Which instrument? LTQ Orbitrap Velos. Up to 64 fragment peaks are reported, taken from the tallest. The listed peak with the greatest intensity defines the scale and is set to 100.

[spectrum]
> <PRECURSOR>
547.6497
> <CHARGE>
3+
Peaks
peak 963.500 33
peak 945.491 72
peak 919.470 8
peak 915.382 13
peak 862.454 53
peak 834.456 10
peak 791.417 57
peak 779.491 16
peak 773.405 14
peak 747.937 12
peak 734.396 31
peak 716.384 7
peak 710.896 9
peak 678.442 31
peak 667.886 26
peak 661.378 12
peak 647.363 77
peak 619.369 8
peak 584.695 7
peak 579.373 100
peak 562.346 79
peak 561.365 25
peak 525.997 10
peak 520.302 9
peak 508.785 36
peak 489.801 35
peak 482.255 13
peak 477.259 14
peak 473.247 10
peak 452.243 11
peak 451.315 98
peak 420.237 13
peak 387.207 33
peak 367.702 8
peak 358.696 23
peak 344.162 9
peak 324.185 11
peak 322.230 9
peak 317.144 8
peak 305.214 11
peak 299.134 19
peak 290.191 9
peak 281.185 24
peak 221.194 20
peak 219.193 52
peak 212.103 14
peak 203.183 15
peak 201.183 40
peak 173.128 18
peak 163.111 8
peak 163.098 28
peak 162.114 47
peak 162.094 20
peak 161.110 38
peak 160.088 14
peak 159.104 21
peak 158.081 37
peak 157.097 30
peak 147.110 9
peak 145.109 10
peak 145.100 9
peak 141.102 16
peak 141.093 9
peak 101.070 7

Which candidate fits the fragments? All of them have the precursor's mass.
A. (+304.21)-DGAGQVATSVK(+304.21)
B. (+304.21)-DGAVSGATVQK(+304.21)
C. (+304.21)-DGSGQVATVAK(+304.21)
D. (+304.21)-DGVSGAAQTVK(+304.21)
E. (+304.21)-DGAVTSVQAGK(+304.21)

The answer is (+304.21)-DGAVSGATVQK(+304.21), option B.

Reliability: very high, 99%
Labelled peaks: 101.070 (Q immonium) | 290.191 (y2^2) | 305.214 (tag ion) | 317.144 (int SGAT) | 420.237 (b1) | 451.315 (y1) | 477.259 (b2) | 520.302 (a3) | 561.365 (y2-H2O) | 562.346 (y2-NH3) | 579.373 (y2) | 619.369 (a4) | 647.363 (b4) | 678.442 (y3) | 716.384 (b5-H2O) | 734.396 (b5) | 773.405 (b6-H2O) | 779.491 (y4) | 791.417 (b6) | 834.456 (a7) | 862.454 (b7) | 945.491 (b8-H2O) | 963.500 (b8)